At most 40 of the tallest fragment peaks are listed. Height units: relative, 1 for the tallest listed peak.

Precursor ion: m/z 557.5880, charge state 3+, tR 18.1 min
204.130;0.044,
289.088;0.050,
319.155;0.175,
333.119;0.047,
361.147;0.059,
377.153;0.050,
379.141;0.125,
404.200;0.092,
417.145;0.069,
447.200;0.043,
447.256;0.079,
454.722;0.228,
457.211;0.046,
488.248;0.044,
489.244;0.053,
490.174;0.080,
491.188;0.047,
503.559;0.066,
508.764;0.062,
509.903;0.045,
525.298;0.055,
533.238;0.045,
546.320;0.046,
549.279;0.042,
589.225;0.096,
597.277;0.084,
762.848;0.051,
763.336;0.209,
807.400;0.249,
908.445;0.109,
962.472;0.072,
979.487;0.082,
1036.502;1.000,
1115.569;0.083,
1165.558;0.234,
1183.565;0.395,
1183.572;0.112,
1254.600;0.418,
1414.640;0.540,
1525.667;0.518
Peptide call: GAQC(+57.02)AFGATC(+57.02)TVKN(+0.98)GK
Confidence: almost certain, 98%
Alternatives: n/a
Modifications: carbamidomethylation on C4, carbamidomethylation on C10 and deamidation on N14
Chemical formula: C68H111N21O24S2
Matched intensity: 77%
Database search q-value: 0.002
Order not shown by the fragments: G1-Q3, C10-T11, G15-K16
Ion assignments: 204.130 = y2, 319.155 = y3, 333.119 = int ATC(+57.02), 379.141 = int C(+57.02)AF, 404.200 = y7^2+, 417.145 = b4, 447.256 = y4, 454.722 = y8^2+, 489.244 = int C(+57.02)TVK, 546.320 = y5, 762.848 = y14-H2O^2+, 763.336 = y14-NH3^2+, 807.400 = y7, 908.445 = y8, 962.472 = y9-NH3, 979.487 = y9, 1036.502 = y10, 1165.558 = y11-H2O, 1183.572 = y11, 1254.600 = y12, 1414.640 = y13, 1525.667 = y14-NH3

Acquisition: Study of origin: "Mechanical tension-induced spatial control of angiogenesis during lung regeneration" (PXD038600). Material from Mus musculus was analysed. The sample was digested using trypsin. The mass spectrometer used for acquisition was Q Exactive HF.